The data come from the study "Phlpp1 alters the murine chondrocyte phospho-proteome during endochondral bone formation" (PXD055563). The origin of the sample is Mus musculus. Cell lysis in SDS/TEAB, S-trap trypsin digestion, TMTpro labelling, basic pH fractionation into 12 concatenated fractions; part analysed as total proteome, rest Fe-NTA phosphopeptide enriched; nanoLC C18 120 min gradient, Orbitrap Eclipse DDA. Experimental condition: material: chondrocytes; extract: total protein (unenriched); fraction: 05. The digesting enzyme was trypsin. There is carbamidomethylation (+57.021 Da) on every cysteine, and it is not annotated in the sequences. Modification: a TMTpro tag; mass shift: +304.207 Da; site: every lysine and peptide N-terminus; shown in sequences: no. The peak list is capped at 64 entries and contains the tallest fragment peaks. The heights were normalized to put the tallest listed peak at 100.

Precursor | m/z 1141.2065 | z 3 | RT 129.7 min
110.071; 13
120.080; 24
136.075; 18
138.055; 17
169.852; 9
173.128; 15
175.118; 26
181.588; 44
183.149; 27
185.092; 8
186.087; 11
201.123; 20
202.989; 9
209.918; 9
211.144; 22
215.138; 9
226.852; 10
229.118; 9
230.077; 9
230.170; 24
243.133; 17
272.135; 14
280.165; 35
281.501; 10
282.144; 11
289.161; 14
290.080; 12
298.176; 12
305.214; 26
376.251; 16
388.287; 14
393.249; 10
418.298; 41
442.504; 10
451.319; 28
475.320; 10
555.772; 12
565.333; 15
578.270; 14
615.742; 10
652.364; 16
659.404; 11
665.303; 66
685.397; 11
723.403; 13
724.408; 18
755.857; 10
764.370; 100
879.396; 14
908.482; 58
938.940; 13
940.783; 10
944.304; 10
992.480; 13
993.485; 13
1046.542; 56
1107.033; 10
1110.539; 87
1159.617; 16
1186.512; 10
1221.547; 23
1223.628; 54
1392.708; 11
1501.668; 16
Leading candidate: LM[+15.9949]SANASDLPLSIECFMNDIDVSGTMNR - 99%
PTMs: oxidation on M2
Calculated mass: 3420.5994 Da
Error: -0.5 ppm
Backbone bonds with an ion: 15 of 27
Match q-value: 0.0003
From protein: Heat shock 70 kDa protein 4 (Hspa4, Q61316)
Location: 276-303
Order not fixed by the main ion series: N5-A6, S7-D8, P10-M17, N18-D19, G24-M26
Assignments: {"764.370": "y7", "1110.539": "b8", "665.303": "y6", "908.482": "b6", "1046.542": "b8-64", "1223.628": "b9", "418.298": "b1", "280.165": "int PLS-18", "183.149": "int LP-28", "305.214": "cleaved tag", "175.118": "y1", "120.080": "immonium F", "1221.547": "y11", "211.144": "int LP", "201.123": "int LS", "243.133": "int IE", "652.364": "b3", "173.128": "int LS-28", "565.333": "b2", "289.161": "y2", "879.396": "y8", "272.135": "y2-17", "578.270": "y5", "993.485": "y9+i", "992.480": "y9", "723.403": "b4", "298.176": "int PLS", "290.080": "int EC", "659.404": "b4-64", "186.087": "int AN", "229.118": "int DL", "215.138": "int IE-28", "230.077": "int ND"}